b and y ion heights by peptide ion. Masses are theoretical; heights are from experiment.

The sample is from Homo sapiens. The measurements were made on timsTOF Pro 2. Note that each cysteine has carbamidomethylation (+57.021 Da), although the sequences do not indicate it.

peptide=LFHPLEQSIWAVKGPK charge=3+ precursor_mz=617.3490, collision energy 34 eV
301.19	338	y(3)
393.24	865	y(7) 2+
398.22	472	b(3)
429.28	351	y(4)
433.23	736	b(7) 2+
495.27	301	b(4)
528.35	416	y(5)
599.39	116	y(6)
608.36	259	b(5)
626.33	347	b(10) 2+
711.38	351	b(12) 2+
726.91	314	y(13) 2+
737.40	287	b(6)
785.47	999	y(7)
795.44	301	y(14) 2+
865.46	310	b(7)
898.55	393	y(8)
952.49	254	b(8)
985.58	153	y(9)
1065.57	240	b(9)
1322.69	240	b(11)
1355.77	143	y(12)

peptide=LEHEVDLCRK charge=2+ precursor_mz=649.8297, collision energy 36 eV
380.19	927	b(3)
509.24	369	b(4)
576.33	720	y(4)
608.30	207	b(5)
691.36	621	y(5)
723.33	99	b(6)
790.42	324	y(6)
919.47	810	y(7)
1056.53	999	y(8)
1152.55	468	b(9)

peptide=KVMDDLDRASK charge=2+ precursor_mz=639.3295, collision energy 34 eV
359.21	270	b(3)
461.28	928	y(4)
474.24	999	b(4)
576.31	623	y(5)
689.39	388	y(6)
804.42	846	y(7)
817.38	881	b(7)
919.45	928	y(8)
973.48	870	b(8)
1050.49	635	y(9)
1131.55	411	b(10)
1149.56	376	y(10)

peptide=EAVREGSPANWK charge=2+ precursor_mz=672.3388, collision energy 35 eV
333.19	999	y(2)
447.24	472	y(3)
518.27	378	y(4)
585.30	425	b(5)
615.32	716	y(5)
642.32	889	b(6)
729.35	346	b(7)
759.38	393	y(7)
897.44	205	b(9)
1011.49	590	b(10)
1044.52	393	y(9)
1197.56	393	b(11)

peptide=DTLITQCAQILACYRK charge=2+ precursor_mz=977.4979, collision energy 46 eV
330.17	445	b(3)
443.25	445	b(4)
466.28	496	y(3)
544.30	394	b(5)
626.31	452	y(4)
672.36	489	b(6)
697.35	999	y(5)
810.43	766	y(6)
903.42	496	b(8)
923.51	379	y(7)
1051.57	233	y(8)
1122.61	160	y(9)
1144.57	510	b(10)
1257.65	153	b(11)
1282.64	525	y(10)
1328.69	467	b(12)
1410.70	262	y(11)
1488.72	277	b(13)
1511.75	423	y(12)

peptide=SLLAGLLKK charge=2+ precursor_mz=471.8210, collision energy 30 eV
201.12	528	b(2)
275.21	586	y(2)
388.29	993	y(3)
442.27	219	b(5)
501.38	432	y(4)
558.40	819	y(5)
629.43	999	y(6)
742.52	973	y(7)
855.60	251	y(8)